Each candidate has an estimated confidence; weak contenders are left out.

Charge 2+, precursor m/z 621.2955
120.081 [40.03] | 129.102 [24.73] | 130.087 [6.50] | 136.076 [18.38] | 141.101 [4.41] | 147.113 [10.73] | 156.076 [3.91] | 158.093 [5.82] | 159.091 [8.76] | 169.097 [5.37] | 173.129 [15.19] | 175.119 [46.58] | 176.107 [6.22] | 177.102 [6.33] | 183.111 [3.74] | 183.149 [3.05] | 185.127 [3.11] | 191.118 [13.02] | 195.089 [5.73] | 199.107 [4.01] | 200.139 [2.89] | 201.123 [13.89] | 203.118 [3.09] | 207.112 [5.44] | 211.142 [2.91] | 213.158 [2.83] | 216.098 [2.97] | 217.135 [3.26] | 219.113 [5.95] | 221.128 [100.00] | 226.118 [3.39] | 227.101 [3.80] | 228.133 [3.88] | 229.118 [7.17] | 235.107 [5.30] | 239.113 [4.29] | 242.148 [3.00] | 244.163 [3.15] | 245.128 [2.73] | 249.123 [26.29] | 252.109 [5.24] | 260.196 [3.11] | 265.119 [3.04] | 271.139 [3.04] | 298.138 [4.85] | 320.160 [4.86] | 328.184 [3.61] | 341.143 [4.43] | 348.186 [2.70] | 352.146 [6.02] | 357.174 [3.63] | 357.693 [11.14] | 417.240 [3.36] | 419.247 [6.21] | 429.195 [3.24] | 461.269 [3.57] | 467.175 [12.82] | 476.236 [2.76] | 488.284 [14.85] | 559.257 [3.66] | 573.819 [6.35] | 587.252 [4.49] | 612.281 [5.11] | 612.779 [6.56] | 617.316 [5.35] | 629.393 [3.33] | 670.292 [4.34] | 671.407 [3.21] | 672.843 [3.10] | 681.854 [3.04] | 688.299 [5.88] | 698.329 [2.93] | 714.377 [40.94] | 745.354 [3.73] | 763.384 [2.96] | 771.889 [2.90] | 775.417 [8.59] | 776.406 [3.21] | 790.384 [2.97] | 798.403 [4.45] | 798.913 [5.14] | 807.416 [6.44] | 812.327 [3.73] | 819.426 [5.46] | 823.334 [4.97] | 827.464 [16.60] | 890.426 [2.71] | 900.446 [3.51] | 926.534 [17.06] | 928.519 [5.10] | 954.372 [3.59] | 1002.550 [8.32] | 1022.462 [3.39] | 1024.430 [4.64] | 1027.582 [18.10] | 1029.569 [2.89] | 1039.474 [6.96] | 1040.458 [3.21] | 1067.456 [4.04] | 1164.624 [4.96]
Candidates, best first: {"SLEDQVEMLR and a sodium ion in place of a proton (+21.982 Da), position not fixed by the fragments": "90%"}
Protein's organism: Homo sapiens
Fragment ions: y(1)-NH3+ 158.093, a(2)+ 173.129, y(1)+ 175.119, b(2)-H2O+ 183.111, b(2)+ 201.123, b(3)+ 352.146, y(3)+ 419.247, b(4)+ 467.175, p-H2O++ 612.281, p-NH3++ 612.779, y(6)+ 775.417, b(7)+ 823.334, y(7)+ 890.426, b(8)+ 954.372, y(8)-NH3+ 1024.430, a(9)+ 1039.474, b(9)+ 1067.456

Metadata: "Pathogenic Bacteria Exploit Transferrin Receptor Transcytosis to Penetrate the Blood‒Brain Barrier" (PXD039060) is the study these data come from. Sample organism: Homo sapiens. Recorded for this sample: strain: HBMEC (human brain microvascular endothelial cells). Digestion enzyme: trypsin. These are HCD spectra acquired on Q Exactive HF.